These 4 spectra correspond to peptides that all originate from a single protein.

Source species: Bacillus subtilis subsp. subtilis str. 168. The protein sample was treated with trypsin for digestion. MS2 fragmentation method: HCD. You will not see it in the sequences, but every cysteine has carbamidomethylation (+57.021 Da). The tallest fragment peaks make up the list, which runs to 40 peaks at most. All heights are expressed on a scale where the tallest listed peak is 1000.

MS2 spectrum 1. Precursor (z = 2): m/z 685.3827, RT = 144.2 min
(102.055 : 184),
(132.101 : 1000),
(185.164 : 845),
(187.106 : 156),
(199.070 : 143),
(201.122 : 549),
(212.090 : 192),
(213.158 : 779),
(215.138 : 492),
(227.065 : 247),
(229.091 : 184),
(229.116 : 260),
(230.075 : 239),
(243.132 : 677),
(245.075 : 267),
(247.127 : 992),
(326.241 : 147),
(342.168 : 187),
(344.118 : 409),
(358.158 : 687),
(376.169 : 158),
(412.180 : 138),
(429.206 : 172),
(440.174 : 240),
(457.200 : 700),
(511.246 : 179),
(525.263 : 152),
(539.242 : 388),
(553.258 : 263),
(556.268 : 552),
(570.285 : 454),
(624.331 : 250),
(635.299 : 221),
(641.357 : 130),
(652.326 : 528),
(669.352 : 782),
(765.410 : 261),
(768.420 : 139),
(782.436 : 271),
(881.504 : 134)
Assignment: VIDNNIIVLEDL
ID confidence: almost certain, 99%
Peak annotations: 102.06 immonium E; 132.10 y1; 185.16 a2; 213.16 b2; 215.14 int LE-CO; 227.07 int ED-H2O; 229.09 int NN; 229.12 y2-H2O; 230.08 int DN; 243.13 int LE; 245.08 int ED; 247.13 y2; 326.24 int IIV; 344.12 int DNN; 358.16 y3-H2O; 376.17 y3; 457.20 int IDNN; 539.24 b5-NH3; 556.27 b5; 641.36 a6; 652.33 b6-NH3; 669.35 b6; 765.41 b7-NH3; 782.44 b7; 881.50 b8

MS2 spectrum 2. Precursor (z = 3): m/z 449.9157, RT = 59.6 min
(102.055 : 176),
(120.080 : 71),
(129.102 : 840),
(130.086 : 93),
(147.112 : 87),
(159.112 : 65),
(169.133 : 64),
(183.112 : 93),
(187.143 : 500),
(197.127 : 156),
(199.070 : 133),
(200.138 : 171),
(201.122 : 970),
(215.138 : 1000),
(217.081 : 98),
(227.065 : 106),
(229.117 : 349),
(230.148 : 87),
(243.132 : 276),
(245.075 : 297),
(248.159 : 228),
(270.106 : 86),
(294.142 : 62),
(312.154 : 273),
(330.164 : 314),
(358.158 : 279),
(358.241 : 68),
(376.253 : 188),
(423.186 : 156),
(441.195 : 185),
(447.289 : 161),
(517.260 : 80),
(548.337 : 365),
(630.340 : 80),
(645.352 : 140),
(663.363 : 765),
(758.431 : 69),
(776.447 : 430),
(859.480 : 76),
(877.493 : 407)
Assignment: LEDLTLDTAKTK
ID confidence: almost certain, 99%
Peak annotations: 102.06 immonium E; 129.10 y1-H2O; 130.09 y1-NH3; 147.11 y1; 199.07 int DT-H2O; 200.14 int AK; 201.12 int DL-CO; 215.14 a2; 217.08 int DT; 227.07 int ED-H2O; 229.12 int DL; 230.15 y2-H2O; 243.13 b2; 245.08 int ED; 248.16 y2; 330.16 a3; 358.16 b3; 358.24 y3-H2O; 376.25 y3; 447.29 y4; 548.34 y5; 645.35 y6-H2O; 663.36 y6; 758.43 y7-H2O; 776.45 y7; 859.48 y8-H2O; 877.49 y8

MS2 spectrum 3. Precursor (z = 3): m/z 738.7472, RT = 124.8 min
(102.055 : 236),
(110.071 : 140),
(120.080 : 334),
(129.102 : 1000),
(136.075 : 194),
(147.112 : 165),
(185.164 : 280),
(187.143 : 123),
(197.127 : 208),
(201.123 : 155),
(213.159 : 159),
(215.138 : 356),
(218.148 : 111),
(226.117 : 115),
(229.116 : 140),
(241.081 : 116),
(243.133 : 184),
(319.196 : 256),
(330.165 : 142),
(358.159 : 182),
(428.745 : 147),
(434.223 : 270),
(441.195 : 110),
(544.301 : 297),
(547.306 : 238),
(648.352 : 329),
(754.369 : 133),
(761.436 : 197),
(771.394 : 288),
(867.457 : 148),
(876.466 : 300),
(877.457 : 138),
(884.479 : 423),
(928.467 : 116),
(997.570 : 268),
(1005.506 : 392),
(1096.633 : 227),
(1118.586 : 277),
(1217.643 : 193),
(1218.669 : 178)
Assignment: SKVIDNNIIVLEDLTLDTAK
ID confidence: almost certain, 99%
Peak annotations: 102.06 immonium E; 129.10 y1-H2O; 147.11 y1; 185.16 int VI-CO; 187.14 int LT-CO; 197.13 int LT-H2O; 201.12 y2-NH3; 213.16 int VI; 215.14 int LT; 218.15 y2; 229.12 int ID; 243.13 int LE; 319.20 y3; 330.17 int DLT; 358.16 int LED; 434.22 y4; 547.31 y5; 648.35 y6; 754.37 b7-NH3; 761.44 y7; 771.39 b7; 867.46 b8-NH3; 876.47 y8; 884.48 b8; 997.57 b9; 1005.51 y9; 1096.63 b10; 1118.59 y10; 1217.64 y11

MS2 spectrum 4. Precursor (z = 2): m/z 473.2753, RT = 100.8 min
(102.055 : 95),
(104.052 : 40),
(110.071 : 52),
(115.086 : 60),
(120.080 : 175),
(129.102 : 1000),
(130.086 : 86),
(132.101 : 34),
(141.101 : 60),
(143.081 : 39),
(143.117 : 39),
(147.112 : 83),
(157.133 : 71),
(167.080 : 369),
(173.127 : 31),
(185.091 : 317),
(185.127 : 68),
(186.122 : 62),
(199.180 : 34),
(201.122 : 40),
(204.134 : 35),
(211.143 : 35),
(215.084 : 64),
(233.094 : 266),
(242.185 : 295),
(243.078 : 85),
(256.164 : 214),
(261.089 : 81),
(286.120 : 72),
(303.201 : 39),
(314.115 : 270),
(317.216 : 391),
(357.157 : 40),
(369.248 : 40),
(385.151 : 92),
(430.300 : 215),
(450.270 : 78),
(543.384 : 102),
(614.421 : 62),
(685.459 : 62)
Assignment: EMAAILKGL
ID confidence: almost certain, 99%
Peak annotations: 102.06 a1; 104.05 immonium M; 132.10 y1; 233.09 a2; 243.08 b2-H2O; 256.16 int AAI; 261.09 b2; 314.12 b3-H2O; 317.22 y3; 369.25 int AAIL; 385.15 b4-H2O; 430.30 y4; 543.38 y5; 614.42 y6; 685.46 y7

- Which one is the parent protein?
  Large ribosomal subunit protein uL4 (rplD, P42921).

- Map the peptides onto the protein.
  SKVIDNNIIVLEDLTLDTAK (116-135), VIDNNIIVLEDL (118-129), LEDLTLDTAKTK (126-137), EMAAILKGL (138-146).

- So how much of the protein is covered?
  15%, that is 31 of 207 residues.